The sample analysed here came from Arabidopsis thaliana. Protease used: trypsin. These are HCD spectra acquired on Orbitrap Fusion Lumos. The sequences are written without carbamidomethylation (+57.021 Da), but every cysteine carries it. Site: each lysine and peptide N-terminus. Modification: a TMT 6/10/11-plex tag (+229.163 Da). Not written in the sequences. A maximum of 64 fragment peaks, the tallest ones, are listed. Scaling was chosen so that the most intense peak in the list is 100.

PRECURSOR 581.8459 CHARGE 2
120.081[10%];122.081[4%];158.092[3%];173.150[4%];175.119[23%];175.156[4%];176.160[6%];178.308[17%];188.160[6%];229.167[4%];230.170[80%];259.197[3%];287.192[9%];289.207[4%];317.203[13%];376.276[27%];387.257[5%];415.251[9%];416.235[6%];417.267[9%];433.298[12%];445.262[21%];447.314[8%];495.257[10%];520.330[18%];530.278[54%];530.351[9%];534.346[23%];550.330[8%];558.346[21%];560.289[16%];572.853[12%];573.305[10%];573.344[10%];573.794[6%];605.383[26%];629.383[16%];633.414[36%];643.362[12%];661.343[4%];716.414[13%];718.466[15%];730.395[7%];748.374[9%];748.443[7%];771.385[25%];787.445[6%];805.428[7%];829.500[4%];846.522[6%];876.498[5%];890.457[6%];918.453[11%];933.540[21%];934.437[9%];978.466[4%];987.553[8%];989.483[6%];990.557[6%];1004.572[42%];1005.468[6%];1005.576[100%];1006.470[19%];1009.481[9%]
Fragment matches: intact tag 230.170; a1 259.197; b1 287.192; y1 376.276; a2 387.257; b2 415.251; y2 433.298; y3 520.330; b3 530.278; y4 633.414; b4 643.362; b5 730.395; y5 748.443; y6 876.498
Top hit: GQDLSGK, probability 99%
Modified residues: only the fixed ones | Calculated mass: 1161.6759 Da | Mass error: +1.1 ppm | Explained intensity: 31% | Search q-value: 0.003 | Observed mass: 1161.677 Da | Order not fixed by the main ion series: none
Probably co-isolated: SQLASAK, 2+, precursor 581.86. Ions: b2 445.262; y2 447.314; y3 534.346; b3 558.346; y4 605.383; b4 629.383; b5 716.414; y5 718.466; y6 846.522